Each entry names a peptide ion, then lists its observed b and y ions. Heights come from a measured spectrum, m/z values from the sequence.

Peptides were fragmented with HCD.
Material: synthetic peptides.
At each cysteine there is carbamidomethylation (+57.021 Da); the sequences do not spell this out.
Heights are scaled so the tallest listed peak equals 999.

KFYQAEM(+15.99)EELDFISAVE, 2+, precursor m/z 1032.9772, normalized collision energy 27
148.060 110 y1
247.129 360 y2
276.171 50 b2
318.166 50 y3
405.198 210 y4
439.234 40 b3
518.282 50 y5
567.293 90 b4
586.750 140 b9++
638.330 90 b5
643.292 130 b10++
700.806 999 b11++
767.372 120 b6
774.340 699 b12++
830.882 230 b13++
874.398 250 b14++
909.916 70 b15++
914.408 90 b7
959.451 120 b16++
1043.450 70 b8
1172.493 130 b9
1285.577 120 b10
1400.604 190 b11
1547.672 90 b12

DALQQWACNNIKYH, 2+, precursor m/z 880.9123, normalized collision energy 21
156.077 999 y1
300.155 330 b3
319.140 360 y2
428.214 240 b4
447.235 480 y3
556.273 270 b5
667.309 140 y10++
674.362 150 y5
731.338 250 y11++
742.352 310 b6
787.880 330 y12++
813.389 230 b7
823.399 370 y13++
948.436 280 y7
1019.473 490 y8
1205.552 420 y9
1314.590 100 b11

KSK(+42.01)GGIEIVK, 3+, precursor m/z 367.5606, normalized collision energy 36
147.113 999 y1
216.134 160 b2
246.181 719 y2
250.645 13 b5++
359.265 133 y3
371.708 27 b7++
386.240 27 b3
443.261 107 b4
488.308 213 y4
500.283 386 b5
613.367 173 b6
715.435 160 y7
742.409 107 b7

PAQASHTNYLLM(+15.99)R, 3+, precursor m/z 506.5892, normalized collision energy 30
169.097 609 b2
175.119 240 y1
296.646 240 b6++
297.156 250 b3
322.154 110 y2
347.169 110 b7++
404.191 210 b8++
435.238 290 y3
455.225 120 b5
485.723 110 b9++
532.271 310 y8++
548.323 280 y4
575.787 170 y9++
592.284 70 b6
611.306 220 y10++
675.335 330 y11++
693.331 150 b7
710.854 999 y12++
807.374 60 b8
825.429 270 y6
926.476 320 y7
970.438 90 b9
1063.535 60 y8
1083.522 40 b10
1221.604 50 y10

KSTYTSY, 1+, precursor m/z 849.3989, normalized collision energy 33
182.081 230 y1
216.134 351 b2
269.113 461 y2
317.182 604 b3
370.161 527 y3
480.245 999 b4
581.293 801 b5
668.325 626 b6

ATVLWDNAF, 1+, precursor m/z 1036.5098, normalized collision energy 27
173.092 51 b2
237.123 38 y2
272.160 544 b3
351.166 126 y3
385.245 999 b4
466.193 101 y4
571.324 544 b5
652.273 455 y5
686.351 316 b6
765.357 341 y6
800.394 228 b7
864.425 38 y7
871.431 734 b8

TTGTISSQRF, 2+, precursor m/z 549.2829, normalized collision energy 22
166.086 260 y1
203.103 539 b2
260.124 50 b3
322.187 50 y2
361.172 210 b4
448.235 90 y8++
466.743 160 b9++
474.256 150 b5
498.759 130 y9++
537.278 240 y4
624.310 969 y5
737.394 410 y6
838.442 110 y7
895.463 999 y8

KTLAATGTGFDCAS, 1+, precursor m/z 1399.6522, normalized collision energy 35
230.150 190 b2
337.118 260 y3
343.234 100 b3
414.271 370 b4
452.145 180 y4
485.308 939 b5
586.356 999 b6
599.213 80 y5
643.377 559 b7
656.234 200 y6
744.425 669 b8
757.282 250 y7
801.446 310 b9
814.304 420 y8
915.351 569 y9
948.515 470 b10
986.388 220 y10
1057.426 110 y11
1063.542 839 b11
1223.573 280 b12
1294.610 340 b13

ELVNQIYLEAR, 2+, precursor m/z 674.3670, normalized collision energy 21
175.119 70 y1
243.134 460 b2
246.156 220 y2
342.202 160 b3
375.199 270 y3
446.748 30 y7++
456.245 80 b4
488.283 320 y4
503.769 180 y8++
553.304 250 y9++
584.304 130 b5
609.846 30 y10++
651.346 999 y5
697.388 120 b6
764.430 500 y6
860.451 40 b7
892.489 220 y7
1006.532 529 y8
1102.578 30 b9
1105.600 210 y9

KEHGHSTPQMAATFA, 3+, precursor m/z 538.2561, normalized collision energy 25
237.123 444 y2
338.171 49 y3
389.186 25 b7++
501.741 99 b9++
567.261 197 b10++
589.284 25 b5
602.780 333 b11++
638.299 604 b12++
688.822 999 b13++
739.344 25 y7
762.357 210 b14++
777.364 37 b7